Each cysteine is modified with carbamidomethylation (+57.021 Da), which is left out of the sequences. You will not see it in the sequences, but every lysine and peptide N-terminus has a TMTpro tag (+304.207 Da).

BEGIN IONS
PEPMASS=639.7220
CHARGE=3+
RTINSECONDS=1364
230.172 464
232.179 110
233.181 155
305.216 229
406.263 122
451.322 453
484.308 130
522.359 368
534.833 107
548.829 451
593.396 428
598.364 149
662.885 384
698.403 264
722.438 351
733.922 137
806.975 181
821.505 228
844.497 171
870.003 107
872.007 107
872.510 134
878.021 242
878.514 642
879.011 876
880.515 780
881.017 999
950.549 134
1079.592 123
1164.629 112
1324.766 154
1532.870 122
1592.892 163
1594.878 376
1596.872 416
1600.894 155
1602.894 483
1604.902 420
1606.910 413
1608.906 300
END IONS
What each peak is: 451.32 is y1; 548.83 is b4(2+); 593.40 is y3; 662.89 is b6(2+); 522.36 is y2; 722.44 is y4; 698.40 is b7(2+); 305.22 is cleaved tag; 821.51 is y5; 1324.77 is b6; 598.36 is b5(2+); 733.92 is b8(2+); 950.55 is y6; 484.31 is b3(2+); 1079.59 is y7; 406.26 is b1
Proposed peptide: TKEEVEAAK, 0.99
Modified residues: only the fixed ones; Chemical formula: C66[13C]21H148N14[15N]6O26; Calculated mass: 1916.1400 Da; Error: +2.2 ppm; Explained intensity: 34%; Cleavages seen: 8 of 8; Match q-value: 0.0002; Precursor neutral mass: 1916.144 Da; Residues whose order the peaks leave open: none

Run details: Sample: Homo sapiens. Recorded for this sample: material: cells. Cleaved with trypsin. Fragmented using HCD.